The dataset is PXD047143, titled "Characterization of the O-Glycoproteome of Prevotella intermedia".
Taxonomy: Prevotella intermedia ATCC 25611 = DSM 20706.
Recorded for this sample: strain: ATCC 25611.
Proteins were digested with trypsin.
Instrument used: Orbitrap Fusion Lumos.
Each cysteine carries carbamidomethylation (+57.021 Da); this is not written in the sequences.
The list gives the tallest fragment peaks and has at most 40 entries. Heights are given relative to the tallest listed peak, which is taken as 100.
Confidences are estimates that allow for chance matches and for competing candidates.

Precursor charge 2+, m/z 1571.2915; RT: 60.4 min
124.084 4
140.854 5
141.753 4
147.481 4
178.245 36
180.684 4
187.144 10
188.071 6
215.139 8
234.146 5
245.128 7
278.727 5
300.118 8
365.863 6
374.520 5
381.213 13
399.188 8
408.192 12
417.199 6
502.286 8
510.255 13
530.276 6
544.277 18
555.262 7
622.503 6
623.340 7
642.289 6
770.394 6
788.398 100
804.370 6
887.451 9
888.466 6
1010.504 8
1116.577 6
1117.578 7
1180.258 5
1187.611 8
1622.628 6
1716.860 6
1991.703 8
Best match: TLSDLPDSPLLCINSTNIATQVPFYFSK, very likely, 90%
Calculated monoisotopic mass: 3140.5740 Da
Mass error: -1.8 ppm
Intensity explained: 67%
Cleavages seen: 10 of 27
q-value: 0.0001
Observed mass: 3140.568 Da
Order taken from the database: T1-L2, S3-D4, P6-I13, N14-I18, T20-V22, P23-F24, S27-K28
Fragment matches: a2 = 187.144; b2 = 215.139; y2 = 234.146; PF internal = 245.128; PDS internal = 300.118; y3 = 381.213; b4-H2O = 399.188; PFY internal = 408.192; b4 = 417.199; a5 = 502.286; PDSPL internal = 510.255; b5 = 530.276; y4 = 544.277; PFYF internal = 555.262; PDSPLL internal = 623.340; PFYFS internal = 642.289; y6-H2O = 770.394; y6 = 788.398; y9 = 1116.577; y9 13C = 1117.578; y10 = 1187.611; y15 = 1716.860